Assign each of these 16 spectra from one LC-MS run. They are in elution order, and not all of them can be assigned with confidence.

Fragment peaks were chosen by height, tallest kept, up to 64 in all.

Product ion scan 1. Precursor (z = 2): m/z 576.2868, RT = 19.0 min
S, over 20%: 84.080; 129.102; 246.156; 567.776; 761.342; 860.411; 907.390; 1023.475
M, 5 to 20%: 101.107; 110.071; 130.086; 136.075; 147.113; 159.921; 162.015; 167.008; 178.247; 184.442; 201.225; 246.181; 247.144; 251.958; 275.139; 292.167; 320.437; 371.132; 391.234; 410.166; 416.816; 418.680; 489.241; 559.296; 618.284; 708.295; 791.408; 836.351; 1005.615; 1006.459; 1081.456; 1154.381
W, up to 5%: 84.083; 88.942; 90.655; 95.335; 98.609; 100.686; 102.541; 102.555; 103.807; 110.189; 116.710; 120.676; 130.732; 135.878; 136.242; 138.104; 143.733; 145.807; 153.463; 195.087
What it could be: {"KYVE[Methyl]ENEAR": "probable"}
Mods: methylation on E4
Precursor mass error: -2.4 ppm
Precursor neutral mass: 1150.559 Da
Residues the ladder does not order: N6-E7, A8-R9
Assigned peaks: y2 (246.156); y4 (489.241); y5 (618.284); y6 (761.342); y7 (860.411); y8 (1023.475); b2 (292.167); b3 (391.234); b2-NH3 (275.139); a1 (101.107); precursor-NH3^2 (567.776); Imm-K-NH3 (84.080); Imm-Y (136.075)

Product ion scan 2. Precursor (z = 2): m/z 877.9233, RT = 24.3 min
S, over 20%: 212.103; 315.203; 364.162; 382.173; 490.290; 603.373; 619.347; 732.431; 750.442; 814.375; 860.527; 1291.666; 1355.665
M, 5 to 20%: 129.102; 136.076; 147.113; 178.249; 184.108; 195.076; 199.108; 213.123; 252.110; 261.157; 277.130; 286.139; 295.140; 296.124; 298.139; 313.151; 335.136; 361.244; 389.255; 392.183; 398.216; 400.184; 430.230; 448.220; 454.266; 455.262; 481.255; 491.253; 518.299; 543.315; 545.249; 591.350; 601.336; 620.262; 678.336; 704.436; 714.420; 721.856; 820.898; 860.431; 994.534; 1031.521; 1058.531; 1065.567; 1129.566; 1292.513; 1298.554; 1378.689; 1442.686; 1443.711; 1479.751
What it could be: {"NPTSPEAGTLE[Methyl]VM[Oxidation]HNK": "probable"}
Mods: methylation on E11 and oxidation on M13
Precursor mass error: +0.9 ppm
Precursor neutral mass: 1753.832 Da
Residues the ladder does not order: P5-E6, G8-V12
Assigned peaks: y1 (147.113); y2 (261.157); y3 (398.216); y4 (545.249); y9 (1058.531); y10 (1129.566); y12 (1355.665); y12^2 (678.336); y13 (1442.686); y13^2 (721.856); y15^2 (820.898); b2 (212.103); b3 (313.151); b4 (400.184); y1-H2O (129.102); y4-CH4SO (481.255); y9-CH4SO (994.534); y10-CH4SO (1065.567); y12-CH4SO (1291.666); y13-CH4SO (1378.689); y14-CH4SO (1479.751); b2-NH3 (195.076); b3-H2O (295.140); b3-NH3 (296.124); b4-H2O (382.173); a2 (184.108); internal-PTS (286.139); internal-PEA (298.139)

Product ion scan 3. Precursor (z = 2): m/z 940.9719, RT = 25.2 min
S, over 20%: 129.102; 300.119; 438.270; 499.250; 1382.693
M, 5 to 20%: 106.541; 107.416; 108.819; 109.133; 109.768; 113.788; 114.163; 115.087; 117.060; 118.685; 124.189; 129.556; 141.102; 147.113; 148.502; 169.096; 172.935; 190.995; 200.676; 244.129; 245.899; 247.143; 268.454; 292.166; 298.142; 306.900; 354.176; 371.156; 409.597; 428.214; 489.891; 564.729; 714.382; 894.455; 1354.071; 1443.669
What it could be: {"APSDKPQQLSDFEYKK": "probable"}
Mods: none
Precursor mass error: -1.2 ppm
Precursor neutral mass: 1879.929 Da
Residues the ladder does not order: A1-P2, S3-D4, P6-D11, F12-E13, Y14-K15
Assigned peaks: y1 (147.113); y3 (438.270); y5 (714.382); y11 (1382.693); b2 (169.096); b4 (371.156); b5 (499.250); b13 (1443.669); y1-H2O (129.102); a2 (141.102); internal-PSD (300.119); internal-PQQ (354.176); internal-PSDK (428.214)

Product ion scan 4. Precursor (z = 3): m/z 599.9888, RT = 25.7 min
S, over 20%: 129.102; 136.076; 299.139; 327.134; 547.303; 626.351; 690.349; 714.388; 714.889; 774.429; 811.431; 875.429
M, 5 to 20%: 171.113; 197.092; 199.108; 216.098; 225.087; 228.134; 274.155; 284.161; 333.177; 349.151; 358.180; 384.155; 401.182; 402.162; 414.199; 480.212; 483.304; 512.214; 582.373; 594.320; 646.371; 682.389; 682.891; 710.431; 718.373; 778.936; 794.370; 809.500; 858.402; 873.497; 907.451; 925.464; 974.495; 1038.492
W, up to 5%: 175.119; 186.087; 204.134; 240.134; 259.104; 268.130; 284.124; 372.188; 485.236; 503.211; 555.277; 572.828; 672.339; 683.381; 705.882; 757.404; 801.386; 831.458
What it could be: {"[Acetyl]-AEKPADGTLVQVPM[Oxidation]KR": "unlikely"}
Precursor neutral mass: 1796.945 Da
Assigned peaks: y1 (175.119); y4 (547.303); y4^2 (274.155); y5 (646.371); y6 (774.429); y7 (873.497); y10^2 (572.828); y13^2 (714.388); b9 (925.464); y4-CH4SO (483.304); y5-CH4SO (582.373); y6-CH4SO (710.431); y6-NH3 (757.404); y7-CH4SO (809.500); y13-CH4SO^2 (682.389); b2-H2O (225.087); b8-H2O (794.370); b9-H2O (907.451); precursor-NH3^3 (594.320); y13-CH4SO^2 13C (682.891)

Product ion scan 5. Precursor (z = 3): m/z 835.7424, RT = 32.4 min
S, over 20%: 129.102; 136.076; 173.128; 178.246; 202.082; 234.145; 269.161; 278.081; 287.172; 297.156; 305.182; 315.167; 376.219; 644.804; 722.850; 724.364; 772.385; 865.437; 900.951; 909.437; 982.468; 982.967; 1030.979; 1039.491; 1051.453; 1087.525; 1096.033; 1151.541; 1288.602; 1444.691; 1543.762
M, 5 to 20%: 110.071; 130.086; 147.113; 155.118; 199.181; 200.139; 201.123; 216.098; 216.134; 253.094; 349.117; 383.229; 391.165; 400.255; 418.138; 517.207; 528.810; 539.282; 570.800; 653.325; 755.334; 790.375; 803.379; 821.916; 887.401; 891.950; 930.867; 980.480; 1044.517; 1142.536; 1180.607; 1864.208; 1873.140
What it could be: none found
Precursor neutral mass: 2504.205 Da

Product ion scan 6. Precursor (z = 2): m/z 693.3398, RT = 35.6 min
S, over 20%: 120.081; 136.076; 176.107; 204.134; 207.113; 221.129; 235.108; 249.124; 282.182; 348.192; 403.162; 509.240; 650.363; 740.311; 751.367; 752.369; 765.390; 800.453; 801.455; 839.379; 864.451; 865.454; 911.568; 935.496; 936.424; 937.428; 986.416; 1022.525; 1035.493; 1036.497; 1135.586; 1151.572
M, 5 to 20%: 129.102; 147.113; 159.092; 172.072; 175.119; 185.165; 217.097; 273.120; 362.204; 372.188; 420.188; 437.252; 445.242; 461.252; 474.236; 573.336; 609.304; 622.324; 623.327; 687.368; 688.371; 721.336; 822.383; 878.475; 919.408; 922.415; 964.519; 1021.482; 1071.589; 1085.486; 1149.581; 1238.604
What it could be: {"FSESGLN[Deamidated]NVYVR": "confident"}
Mods: deamidation on N7
Precursor mass error: +2.0 ppm
Precursor neutral mass: 1384.665 Da
Residues the ladder does not order: N8-V9, Y10-V11
Assigned peaks: y1 (175.119); y3 (437.252); y5 (650.363); y6 (765.390); y7 (878.475); y8 (935.496); y9 (1022.525); y10 (1151.572); y11 (1238.604); b2 (235.108); b2-H2O (217.097); a2 (207.113); Imm-F (120.081); Imm-Y (136.076)

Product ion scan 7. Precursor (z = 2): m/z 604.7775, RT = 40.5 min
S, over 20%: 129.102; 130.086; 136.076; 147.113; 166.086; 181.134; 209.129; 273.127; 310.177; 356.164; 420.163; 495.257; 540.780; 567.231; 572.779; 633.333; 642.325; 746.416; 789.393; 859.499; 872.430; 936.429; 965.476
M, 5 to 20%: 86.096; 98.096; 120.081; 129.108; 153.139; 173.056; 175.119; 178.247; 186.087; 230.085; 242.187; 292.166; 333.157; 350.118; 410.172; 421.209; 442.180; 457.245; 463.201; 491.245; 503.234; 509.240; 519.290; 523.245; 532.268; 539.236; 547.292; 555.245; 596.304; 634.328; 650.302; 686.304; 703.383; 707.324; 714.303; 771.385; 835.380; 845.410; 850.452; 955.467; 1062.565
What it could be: {"[Acetyl]-VMM[Oxidation]FFGQYK": "probable"}
Mods: acetylation on the N-terminus and oxidation on M3
Precursor mass error: -0.1 ppm
Precursor neutral mass: 1207.540 Da
Residues the ladder does not order: V1-M2, G6-Q7
Assigned peaks: y1 (147.113); y2 (310.177); y4 (495.257); y5 (642.325); y6 (789.393); y7 (936.429); b2 (273.127); b3 (420.163); b4 (567.231); b5 (714.303); y1-H2O (129.102); y1-NH3 (130.086); y2-H2O (292.166); y3-NH3 (421.209); y7-CH4SO (872.430); b3-CH4SO (356.164); b4-CH4SO (503.234); b5-CH4SO (650.302); b6-CH4SO (707.324); b7-CH4SO (835.380); a4 (539.236); a5 (686.304); precursor-CH4SO^2 (572.779); internal-FGQ (333.157); internal-M[Oxidation]FF (442.180); Imm-F (120.081); Imm-Y (136.076)

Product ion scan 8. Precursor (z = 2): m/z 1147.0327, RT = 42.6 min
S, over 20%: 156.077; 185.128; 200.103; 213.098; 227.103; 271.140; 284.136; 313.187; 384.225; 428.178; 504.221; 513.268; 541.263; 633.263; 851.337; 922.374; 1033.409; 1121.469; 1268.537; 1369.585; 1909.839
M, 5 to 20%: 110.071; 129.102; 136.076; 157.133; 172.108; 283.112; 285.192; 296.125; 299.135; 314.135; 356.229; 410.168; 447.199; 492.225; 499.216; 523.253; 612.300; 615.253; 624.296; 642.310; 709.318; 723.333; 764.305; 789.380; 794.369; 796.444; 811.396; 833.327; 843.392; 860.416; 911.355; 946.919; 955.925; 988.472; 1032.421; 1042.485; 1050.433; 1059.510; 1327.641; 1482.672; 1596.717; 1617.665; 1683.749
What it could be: {"IAQAPESNITFAQASMEGYAGH": "confident"}
Mods: none
Precursor mass error: +1.2 ppm
Precursor neutral mass: 2292.051 Da
Residues the ladder does not order: I1-A2, P5-E6
Assigned peaks: y1 (156.077); y2 (213.098); y3 (284.136); y4 (447.199); y5 (504.221); y6 (633.263); y7 (764.305); y8 (851.337); y9 (922.374); y10 (1050.433); y11 (1121.469); y12 (1268.537); y13 (1369.585); y14 (1482.672); y15 (1596.717); y16 (1683.749); y18 (1909.839); b2 (185.128); b3 (313.187); b4 (384.225); b8 (811.396); y6-H2O (615.253); y8-H2O (833.327); y10-H2O (1032.421); y10-NH3 (1033.409); y18-NH3^2 (946.919); b8-NH3 (794.369); a2 (157.133); a3 (285.192); a4 (356.229); internal-AQ-CO (172.108); internal-AQ (200.103); internal-PE (227.103); internal-AQA (271.140); internal-PES-H2O (296.125); internal-PES (314.135); internal-PESN (428.178); internal-PESNI (541.263); internal-PESNIT (642.310); Imm-H (110.071); Imm-Y (136.076)

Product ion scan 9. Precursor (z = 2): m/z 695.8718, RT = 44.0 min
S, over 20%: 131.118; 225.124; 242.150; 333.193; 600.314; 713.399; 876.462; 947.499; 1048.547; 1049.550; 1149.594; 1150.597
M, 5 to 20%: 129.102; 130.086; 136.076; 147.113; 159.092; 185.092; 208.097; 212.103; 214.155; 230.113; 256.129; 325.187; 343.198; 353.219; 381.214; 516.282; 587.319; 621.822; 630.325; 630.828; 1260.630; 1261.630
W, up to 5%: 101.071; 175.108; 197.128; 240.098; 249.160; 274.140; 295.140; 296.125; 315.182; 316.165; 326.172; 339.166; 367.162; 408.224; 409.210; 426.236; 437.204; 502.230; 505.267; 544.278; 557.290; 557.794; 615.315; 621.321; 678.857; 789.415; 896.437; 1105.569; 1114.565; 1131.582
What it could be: {"LQTTAYLN[Ammonia-loss]GIWK": "likely"}
Precursor neutral mass: 1389.729 Da
Assigned peaks: y1 (147.113); y2 (333.193); y5 (600.314); y6 (713.399); y7 (876.462); y8 (947.499); y9 (1048.547); y10 (1149.594); b2 (242.150); b3 (343.198); y1-H2O (129.102); y1-NH3 (130.086); y2-H2O (315.182); y2-NH3 (316.165); y10-H2O (1131.582); y11-NH3 (1260.630); y11-H2O^2 (630.325); b2-NH3 (225.124); b3-H2O (325.187); b3-NH3 (326.172); b4-H2O (426.236); a2 (214.155); internal-QT-H2O (212.103); internal-QT (230.113); internal-TTA-H2O (256.129); internal-TTA (274.140); internal-LN[Ammonia-loss]GI (381.214); internal-TTAY (437.204); Imm-Q (101.071); Imm-Y (136.076); Imm-W (159.092); y9 13C (1049.550); y10 13C (1150.597); y11-NH3 13C (1261.630)

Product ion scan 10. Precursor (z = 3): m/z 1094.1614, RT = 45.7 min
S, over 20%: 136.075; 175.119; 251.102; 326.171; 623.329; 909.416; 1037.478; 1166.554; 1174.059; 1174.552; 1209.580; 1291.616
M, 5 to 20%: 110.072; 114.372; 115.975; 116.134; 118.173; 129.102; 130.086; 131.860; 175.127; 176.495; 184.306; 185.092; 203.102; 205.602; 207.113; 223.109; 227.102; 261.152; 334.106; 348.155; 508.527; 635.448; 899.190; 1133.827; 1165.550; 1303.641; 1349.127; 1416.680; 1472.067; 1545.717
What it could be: {"TTYSMDYAPEVLESFENKHQGNDYWVR selected as M+1": "probable"}
Mods: none
Species: Prevotella intermedia
Precursor neutral mass: 3279.462 Da (M+1 peak)
Residues the ladder does not order: Y3-Y7, P9-F15, N17-H19, G21-D23, Y24-V26
Assigned peaks: y1 (175.119); y4 (623.329); y7 (909.416); y8 (1037.478); y11 (1416.680); y12 (1545.717); y19^2 (1174.059); y20^2 (1209.580); b2 (203.102); y19-NH3^2 (1165.550); b2-H2O (185.092); b3-H2O (348.155); internal-YS-CO (223.109); internal-PE (227.102); internal-YS (251.102); internal-PEV (326.171); internal-SMD (334.106); Imm-H (110.072); Imm-Y (136.075); y19^2 13C (1174.552)

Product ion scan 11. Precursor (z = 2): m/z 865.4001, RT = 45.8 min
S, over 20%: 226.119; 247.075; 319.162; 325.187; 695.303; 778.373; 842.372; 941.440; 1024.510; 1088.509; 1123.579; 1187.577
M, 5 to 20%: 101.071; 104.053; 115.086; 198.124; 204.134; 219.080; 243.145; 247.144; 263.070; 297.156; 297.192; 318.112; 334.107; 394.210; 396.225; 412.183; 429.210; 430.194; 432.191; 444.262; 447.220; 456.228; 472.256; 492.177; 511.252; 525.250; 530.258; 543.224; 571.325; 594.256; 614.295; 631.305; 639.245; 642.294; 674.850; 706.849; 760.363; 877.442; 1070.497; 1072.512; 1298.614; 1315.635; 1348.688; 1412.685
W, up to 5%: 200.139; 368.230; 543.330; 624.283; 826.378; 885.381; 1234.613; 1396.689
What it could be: {"MDAPQVFVFTM[Oxidation]QN[Deamidated]GK": "confident"}
Mods: oxidation on M11 and deamidation on N13
Precursor mass error: +0.3 ppm
Precursor neutral mass: 1728.786 Da
Residues the ladder does not order: M1-D2, G14-K15
Assigned peaks: y2 (204.134); y3 (319.162); y4 (447.220); y5 (594.256); y6 (695.303); y7 (842.372); y8 (941.440); y9 (1088.509); y10 (1187.577); y11 (1315.635); y12 (1412.685); y12^2 (706.849); b2 (247.075); b3 (318.112); b5 (543.224); b6 (642.294); y4-H2O (429.210); y4-NH3 (430.194); y5-CH4SO (530.258); y6-CH4SO (631.305); y7-CH4SO (778.373); y8-CH4SO (877.442); y9-CH4SO (1024.510); y9-H2O (1070.497); y10-CH4SO (1123.579); y11-NH3 (1298.614); y12-CH4SO (1348.688); y12-CH4SO^2 (674.850); b6-H2O (624.283); a2 (219.080); a6 (614.295); internal-PQ-CO (198.124); internal-PQ (226.119); internal-VF (247.144); internal-APQ (297.156); internal-PQV (325.187); internal-FVF (394.210); internal-APQV (396.225); internal-DAPQ (412.183); internal-PQVF (472.256); internal-TM[Oxidation]QN[Deamidated] (492.177); internal-PQVFV (571.325); Imm-Q (101.071); Imm-M (104.053)

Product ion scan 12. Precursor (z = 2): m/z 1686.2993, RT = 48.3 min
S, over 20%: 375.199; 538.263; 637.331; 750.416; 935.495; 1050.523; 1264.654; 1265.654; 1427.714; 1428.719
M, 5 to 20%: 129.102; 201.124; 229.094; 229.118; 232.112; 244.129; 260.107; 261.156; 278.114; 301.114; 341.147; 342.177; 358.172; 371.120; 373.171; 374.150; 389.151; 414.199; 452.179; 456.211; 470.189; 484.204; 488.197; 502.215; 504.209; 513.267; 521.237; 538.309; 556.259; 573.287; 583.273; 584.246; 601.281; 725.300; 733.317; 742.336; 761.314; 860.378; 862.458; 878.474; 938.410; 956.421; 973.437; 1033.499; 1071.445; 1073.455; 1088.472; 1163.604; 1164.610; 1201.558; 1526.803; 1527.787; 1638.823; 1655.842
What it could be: {"VEGSDIC[Carbamidomethyl]VNNINGEDVQVYTLDGQLVYNNK selected as M+2": "likely", "VEGSDIC[Carbamidomethyl]VNNIN[Deamidated]GEDVQVYTLDGQLVYNNK selected as M+1": "unlikely", "VEGSDIC[Carbamidomethyl]VNNINGEDVQ[Deamidated]VYTLDGQLVYNNK selected as M+1": "unlikely"}
Precursor neutral mass: 3370.584 Da (M+2 peak)
Assigned peaks (top candidate): y2 (261.156); y3 (375.199); y4 (538.263); y5 (637.331); y6 (750.416); y7 (878.474); y8 (935.495); y9 (1050.523); y10 (1163.604); y11 (1264.654); y12 (1427.714); b2 (229.118); b4 (373.171); b5 (488.197); b6 (601.281); b7 (761.314); b8 (860.378); b10 (1088.472); b11 (1201.558); y1-H2O (129.102); y2-NH3 (244.129); y3-NH3 (358.172); y4-NH3 (521.237); y9-NH3 (1033.499); b5-H2O (470.189); b6-H2O (583.273); b9-H2O (956.421); b10-NH3 (1071.445); a2 (201.124); a6 (573.287); a7 (733.317); internal-NN (229.094); internal-C[Carbamidomethyl]V-CO (232.112); internal-C[Carbamidomethyl]V (260.107); internal-YN (278.114); internal-NGE (301.114); internal-NNI (342.177); internal-C[Carbamidomethyl]VN (374.150); internal-DIC[Carbamidomethyl] (389.151); internal-INGE (414.199); y10 13C (1164.610); y11 13C (1265.654); y12 13C (1428.719)

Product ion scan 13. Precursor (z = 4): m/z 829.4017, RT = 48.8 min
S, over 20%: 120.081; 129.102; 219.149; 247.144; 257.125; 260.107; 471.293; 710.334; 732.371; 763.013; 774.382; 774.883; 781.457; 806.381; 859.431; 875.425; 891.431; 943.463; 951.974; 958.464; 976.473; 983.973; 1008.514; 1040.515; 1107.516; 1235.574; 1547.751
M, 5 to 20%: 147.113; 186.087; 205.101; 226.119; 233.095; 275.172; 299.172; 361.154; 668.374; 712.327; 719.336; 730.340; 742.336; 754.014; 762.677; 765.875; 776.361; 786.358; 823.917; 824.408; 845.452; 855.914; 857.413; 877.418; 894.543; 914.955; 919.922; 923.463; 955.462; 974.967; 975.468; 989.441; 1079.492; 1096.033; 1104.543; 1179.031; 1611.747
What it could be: {"VFDKNDGVTMQIGQAVPGFNEALLNM[Oxidation]PVGAK + a calcium ion in place of two protons (+37.947 Da) (site open)": "probable"}
Precursor neutral mass: 3313.578 Da
Assigned peaks: y1 (147.113); y3 (275.172); y5 (471.293); y7 (732.371); y8 (845.452); y15 (1611.747); y15^2 (806.381); y16^2 (855.914); y17^2 (891.431); y18^2 (955.462); y19^2 (983.973); y20^2 (1040.515); y21^2 (1104.543); b2 (247.144); b6 (719.336); b7 (776.361); b8 (875.425); b9 (976.473); b10 (1107.516); b11 (1235.574); b22^2 (1179.031); y1-H2O (129.102); y7-CH4SO (668.374); y8-CH4SO (781.457); y9-CH4SO (894.543); y15-CH4SO (1547.751); y15-CH4SO^2 (774.382); y16-CH4SO^2 (823.917); y17-CH4SO^2 (859.431); y18-CH4SO^2 (923.463); y19-CH4SO^2 (951.974); y19-H2O^2 (974.967); y19-NH3^2 (975.468); y20-CH4SO^2 (1008.514); y21-NH3^2 (1096.033); b8-H2O (857.413); b9-H2O (958.464); a2 (219.149); internal-GQ (186.087); internal-TM-CO (205.101); internal-TM (233.095); internal-GQA (257.125); internal-MQ (260.107); internal-QIG (299.172); internal-TMQ (361.154); Imm-F (120.081); y15-CH4SO^2 13C (774.883)

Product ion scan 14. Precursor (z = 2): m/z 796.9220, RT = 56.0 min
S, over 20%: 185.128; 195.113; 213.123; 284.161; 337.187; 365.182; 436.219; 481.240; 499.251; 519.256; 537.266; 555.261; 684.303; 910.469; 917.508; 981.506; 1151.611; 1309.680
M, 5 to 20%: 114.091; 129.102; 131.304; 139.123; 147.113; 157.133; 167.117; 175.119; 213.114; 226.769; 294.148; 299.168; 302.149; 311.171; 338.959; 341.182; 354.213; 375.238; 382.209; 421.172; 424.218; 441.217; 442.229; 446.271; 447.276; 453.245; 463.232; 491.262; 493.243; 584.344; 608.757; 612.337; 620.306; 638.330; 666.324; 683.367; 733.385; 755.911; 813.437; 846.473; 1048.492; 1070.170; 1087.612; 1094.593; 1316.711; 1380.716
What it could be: {"[Acetyl]-VAAGTGIALLENFM[Oxidation]K": "probable"}
Mods: acetylation on the N-terminus and oxidation on M14
Precursor mass error: +0.9 ppm
Precursor neutral mass: 1591.829 Da
Residues the ladder does not order: V1-A2
Assigned peaks: y1 (147.113); y2 (294.148); y3 (441.217); y4 (555.261); y5 (684.303); y7 (910.469); y8 (981.506); y8^2 (491.262); y9 (1094.593); y10 (1151.611); y12 (1309.680); y13 (1380.716); b2 (213.123); b3 (284.161); b4 (341.182); b5 (442.229); b6 (499.251); b7 (612.337); b8 (683.367); y1-H2O (129.102); y5-CH4SO (620.306); y6-CH4SO (733.385); y7-CH4SO (846.473); y8-CH4SO (917.508); y10-CH4SO (1087.612); b2-H2O (195.113); b5-H2O (424.218); b6-H2O (481.240); a1 (114.091); a2 (185.128); a7 (584.344)

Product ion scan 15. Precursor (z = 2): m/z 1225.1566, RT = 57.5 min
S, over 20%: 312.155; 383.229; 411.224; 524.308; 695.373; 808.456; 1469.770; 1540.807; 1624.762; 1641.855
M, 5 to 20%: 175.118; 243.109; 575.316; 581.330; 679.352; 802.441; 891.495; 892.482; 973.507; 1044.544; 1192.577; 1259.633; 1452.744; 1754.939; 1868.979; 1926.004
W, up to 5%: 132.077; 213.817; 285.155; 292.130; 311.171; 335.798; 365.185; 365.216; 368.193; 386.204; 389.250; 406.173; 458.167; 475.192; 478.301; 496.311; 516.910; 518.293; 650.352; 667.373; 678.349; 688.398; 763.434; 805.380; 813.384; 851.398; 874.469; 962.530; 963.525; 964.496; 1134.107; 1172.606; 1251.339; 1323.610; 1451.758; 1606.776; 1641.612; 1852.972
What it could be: {"[Delta:H(2)C(2)]-LGDVLGNITAPLSQAGNNIGETIR": "probable"}
Mods: an acetaldehyde adduct on the N-terminus
Precursor mass error: +0.6 ppm
Precursor neutral mass: 2448.299 Da
Residues the ladder does not order: L1-D3, P11-L12, G16-N17, T22-I23
Assigned peaks: y1 (175.118); y3 (389.250); y4 (518.293); y5 (575.316); y6 (688.398); y7 (802.441); y9 (973.507); y10 (1044.544); y11 (1172.606); y12 (1259.633); y14 (1469.770); y15 (1540.807); y16 (1641.855); y17 (1754.939); y18 (1868.979); y19 (1926.004); b3 (312.155); b4 (411.224); b5 (524.308); b6 (581.330); b7 (695.373); b8 (808.456); y14-H2O (1451.758); y14-NH3 (1452.744); b7-NH3 (678.349); b9-H2O (891.495); b9-NH3 (892.482); b10-H2O (962.530); a4 (383.229); a5 (496.311); a7 (667.373); internal-AGN (243.109); internal-LGN (285.155); internal-GNIT (386.204); b10-H2O 13C (963.525)

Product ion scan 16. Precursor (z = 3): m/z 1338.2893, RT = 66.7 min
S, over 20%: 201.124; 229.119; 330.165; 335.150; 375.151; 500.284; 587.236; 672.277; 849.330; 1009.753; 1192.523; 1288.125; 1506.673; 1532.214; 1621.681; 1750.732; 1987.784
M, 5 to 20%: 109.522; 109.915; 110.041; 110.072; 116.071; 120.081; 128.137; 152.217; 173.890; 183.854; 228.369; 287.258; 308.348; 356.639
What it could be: {"DITGDTSFLEMLDILN[Deamidated]EQLIEDGKEPFVFDHDC[Carbamidomethyl]R": "likely", "DITGDTSFLEMLDILNEQ[Deamidated]LIEDGKEPFVFDHDC[Carbamidomethyl]R": "unlikely"}
Precursor neutral mass: 4011.846 Da
Assigned peaks (top candidate): y2 (335.150); y4 (587.236); y6 (849.330); y9 (1192.523); y12 (1506.673); y13 (1621.681); y14 (1750.732); y21^2 (1288.125); y25^2 (1532.214); b2 (229.119); b3 (330.165); b7-H2O (672.277); a2 (201.124); internal-TGDT (375.151); Imm-H (110.072); Imm-F (120.081)

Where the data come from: The sample was sourced from Prevotella intermedia ATCC 25611 = DSM 20706. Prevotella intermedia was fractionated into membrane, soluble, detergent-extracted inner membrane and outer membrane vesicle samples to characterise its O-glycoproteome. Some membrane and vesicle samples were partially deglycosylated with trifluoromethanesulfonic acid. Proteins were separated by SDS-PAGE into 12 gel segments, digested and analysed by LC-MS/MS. Conditions of this sample: strain: ATCC 25611. The sample was digested using trypsin. MS instrument: Orbitrap Fusion Lumos.